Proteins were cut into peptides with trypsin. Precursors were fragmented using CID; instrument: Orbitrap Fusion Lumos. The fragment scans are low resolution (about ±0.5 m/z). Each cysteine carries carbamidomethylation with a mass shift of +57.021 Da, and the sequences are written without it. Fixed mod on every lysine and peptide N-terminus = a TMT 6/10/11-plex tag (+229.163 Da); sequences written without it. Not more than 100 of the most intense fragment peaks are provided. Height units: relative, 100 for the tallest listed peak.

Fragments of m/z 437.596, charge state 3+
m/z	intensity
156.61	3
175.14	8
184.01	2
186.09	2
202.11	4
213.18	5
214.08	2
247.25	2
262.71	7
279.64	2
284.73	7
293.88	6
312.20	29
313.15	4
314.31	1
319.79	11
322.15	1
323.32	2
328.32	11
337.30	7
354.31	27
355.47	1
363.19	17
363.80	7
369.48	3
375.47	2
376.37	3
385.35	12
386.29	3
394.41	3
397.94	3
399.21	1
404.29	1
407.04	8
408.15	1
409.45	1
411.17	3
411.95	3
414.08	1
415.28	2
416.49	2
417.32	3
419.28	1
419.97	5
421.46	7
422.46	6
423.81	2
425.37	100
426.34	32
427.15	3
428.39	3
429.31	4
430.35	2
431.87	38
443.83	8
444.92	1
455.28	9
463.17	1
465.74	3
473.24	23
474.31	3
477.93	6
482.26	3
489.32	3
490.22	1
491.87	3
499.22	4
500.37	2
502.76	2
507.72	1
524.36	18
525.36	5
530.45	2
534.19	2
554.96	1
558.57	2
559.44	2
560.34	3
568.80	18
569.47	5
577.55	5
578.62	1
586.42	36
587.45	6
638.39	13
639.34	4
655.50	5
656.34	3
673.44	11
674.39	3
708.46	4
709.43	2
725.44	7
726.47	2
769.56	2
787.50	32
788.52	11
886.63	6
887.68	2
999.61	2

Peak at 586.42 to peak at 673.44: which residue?
Subtraction gives 87.02, which matches the residue mass of serine (S) (87.03).

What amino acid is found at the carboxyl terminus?
Residue: arginine (R).

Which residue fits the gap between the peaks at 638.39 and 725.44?
Difference 87.05, in line with serine (S) (residue mass 87.03).

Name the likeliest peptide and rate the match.
1. GVSLSNVIHR | 99%

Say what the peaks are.
y1	175.14
y2	312.20
y5(2+)	319.79
b5-H2O(2+)	328.32
y6-H2O(2+)	354.31
y6(2+)	363.19
b6-H2O(2+)	385.35
y3	425.37
y3 isotope	426.34
p-H2O(3+)	431.87
b7(2+)	443.83
b3-H2O	455.28
b3	473.24
b3 isotope	474.31
y4	524.36
y4 isotope	525.36
b9(2+)	568.80
b4	586.42
b4 isotope	587.45
y5	638.39
y5 isotope	639.34
b5	673.44
b5 isotope	674.39
y6	725.44
y6 isotope	726.47
b6	787.50
b6 isotope	788.52
b7	886.63
b7 isotope	887.68
b8	999.61

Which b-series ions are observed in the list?
b3, b4, b5, b6, b7, b8 and b9.

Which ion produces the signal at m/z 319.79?
Peak at m/z 319.79, assigned y5(2+): the last 5 residues (NVIHR), charge 2+.

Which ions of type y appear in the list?
y1, y2, y3, y4, y5 and y6.

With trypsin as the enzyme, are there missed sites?
No, none.